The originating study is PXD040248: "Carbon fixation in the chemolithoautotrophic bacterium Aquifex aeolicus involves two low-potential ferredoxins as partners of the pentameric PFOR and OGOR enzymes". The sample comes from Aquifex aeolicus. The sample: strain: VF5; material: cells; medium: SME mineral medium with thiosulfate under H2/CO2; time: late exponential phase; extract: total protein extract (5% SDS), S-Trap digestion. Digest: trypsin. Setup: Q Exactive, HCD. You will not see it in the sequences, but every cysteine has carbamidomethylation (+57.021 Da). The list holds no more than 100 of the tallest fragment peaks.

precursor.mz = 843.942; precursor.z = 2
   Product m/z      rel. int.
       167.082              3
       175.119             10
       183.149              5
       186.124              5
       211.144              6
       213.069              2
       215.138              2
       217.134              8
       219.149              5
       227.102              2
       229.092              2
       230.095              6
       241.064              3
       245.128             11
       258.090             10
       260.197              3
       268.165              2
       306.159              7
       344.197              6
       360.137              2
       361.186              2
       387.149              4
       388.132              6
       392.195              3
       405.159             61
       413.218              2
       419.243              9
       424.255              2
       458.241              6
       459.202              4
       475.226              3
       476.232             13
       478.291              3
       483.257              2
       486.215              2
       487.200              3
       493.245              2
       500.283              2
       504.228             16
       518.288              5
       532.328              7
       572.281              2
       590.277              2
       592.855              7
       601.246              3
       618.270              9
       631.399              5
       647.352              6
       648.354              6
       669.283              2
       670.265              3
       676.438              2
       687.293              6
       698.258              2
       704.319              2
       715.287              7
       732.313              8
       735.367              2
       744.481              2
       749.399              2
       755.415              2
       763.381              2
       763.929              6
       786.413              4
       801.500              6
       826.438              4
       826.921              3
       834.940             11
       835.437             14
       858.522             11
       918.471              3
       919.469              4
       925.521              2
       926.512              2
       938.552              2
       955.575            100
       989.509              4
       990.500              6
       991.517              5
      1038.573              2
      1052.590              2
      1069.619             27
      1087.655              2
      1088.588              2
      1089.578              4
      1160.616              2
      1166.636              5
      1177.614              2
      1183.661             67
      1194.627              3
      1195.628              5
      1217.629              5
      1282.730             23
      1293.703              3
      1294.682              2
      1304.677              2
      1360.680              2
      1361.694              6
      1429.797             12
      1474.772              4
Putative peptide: CPFVNNPGGLVIIMR (prob. 99%)
Matched intensity: 73%
Taxon: Aquifex aeolicus
Neutral mass: 1685.869 Da
Residues the ladder does not order: none
Annotated peaks:
y9	955.575
y11	1183.661
b3	405.159
y10	1069.619
y12	1282.730
b4	504.228
p-NH3²⁺	835.437
a4	476.232
y13	1429.797
int(PF)	245.128
p-H2O²⁺	834.940
y8	858.522
y1	175.119
b2	258.090
y3	419.243
b5	618.270
int(PF-CO)	217.134
b6	732.313
y4	532.328
y2	306.159
b6-NH3	715.287
int(PFV)	344.197
a2	230.095
y14²⁺	763.929
y7	801.500
int(PFVN)	458.241
y11-NH3	1166.636
y5	631.399
b3-H2O	387.149
b5-NH3	601.246
y9²⁺	478.291
y10-NH3	1052.590
int(PFVNN)	572.281
y9-NH3	938.552
a6	704.319
y6	744.481
int(PGGLV)	424.255
int(NN)	229.092
b4-H2O	486.215
y14-NH3²⁺	755.415
a5	590.277
int(FVN)	361.186
Further peaks fit a co-eluting peptide: AGKPFFTIEPEIVDKDGNKVPPNTVGFLVIK/4 at m/z 843.22, with y2 260.197, b6 648.354, y6 676.438, b7 749.399, y10 1087.655